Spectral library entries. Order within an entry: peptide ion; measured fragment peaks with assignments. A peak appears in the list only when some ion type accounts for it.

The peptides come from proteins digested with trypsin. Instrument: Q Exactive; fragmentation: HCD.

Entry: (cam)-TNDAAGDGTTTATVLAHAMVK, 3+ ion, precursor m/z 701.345
147.113,56 "y1"; 273.119,85 "b2"; 388.146,93 "b3"; 459.183,57 "b4"
585.316,48 "y5"; 656.357,88 "y6"; 692.368,53 "y14-NH3^2"; 769.444,93 "y7"
786.906,83 "y16^2"; 822.426,78 "y17^2"; 868.518,55 "y8"; 915.458,40 "y19^2"
969.556,100 "y9"; 972.483,43 "y20^2"; 1040.597,77 "y10"; 1141.634,69 "y11"
1242.687,46 "y12"
Est. probability: 0.85